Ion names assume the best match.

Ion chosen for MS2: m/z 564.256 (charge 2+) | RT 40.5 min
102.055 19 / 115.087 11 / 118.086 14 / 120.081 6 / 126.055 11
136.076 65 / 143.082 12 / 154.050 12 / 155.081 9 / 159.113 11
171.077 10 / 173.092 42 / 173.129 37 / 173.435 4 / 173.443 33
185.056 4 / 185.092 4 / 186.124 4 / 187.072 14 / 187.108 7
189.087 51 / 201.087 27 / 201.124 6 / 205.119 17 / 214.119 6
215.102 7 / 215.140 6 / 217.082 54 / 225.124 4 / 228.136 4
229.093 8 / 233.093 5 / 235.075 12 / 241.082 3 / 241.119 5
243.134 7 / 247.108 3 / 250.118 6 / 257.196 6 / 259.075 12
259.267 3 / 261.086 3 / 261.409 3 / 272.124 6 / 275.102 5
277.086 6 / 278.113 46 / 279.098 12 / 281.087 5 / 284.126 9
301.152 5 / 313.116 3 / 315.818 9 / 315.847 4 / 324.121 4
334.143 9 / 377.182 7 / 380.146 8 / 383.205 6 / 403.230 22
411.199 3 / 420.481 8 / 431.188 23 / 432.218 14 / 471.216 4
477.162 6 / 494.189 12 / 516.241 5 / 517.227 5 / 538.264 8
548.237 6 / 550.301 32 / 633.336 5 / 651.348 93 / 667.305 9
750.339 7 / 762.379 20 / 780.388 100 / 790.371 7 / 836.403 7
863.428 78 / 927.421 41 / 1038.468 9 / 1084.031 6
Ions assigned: 403.23 y3 | 550.30 y4 | 651.35 y5 | 780.39 y6 | 927.42 y7 | 201.09 b2 | 477.16 b4 | 633.34 y5-H2O | 762.38 y6-H2O | 863.43 y7-CH4SO | 1038.47 y8-H2O | 284.13 b3-CH4SO | 173.09 a2 | 102.06 imm. E | 120.08 imm. F
Peptide: AEM[Oxidation]ETFRDI (firm)
Elemental formula: C47H74N12O18S
Calculated monoisotopic mass: 1126.4965 Da
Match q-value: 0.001
Source protein: Ceramide transfer protein (CERT1, Q9Y5P4)
Taxon: Homo sapiens
Neutral mass: 1126.497 Da

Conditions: Biological source: Homo sapiens. Prep note: protease digestion skipped. Spectra from Orbitrap Fusion.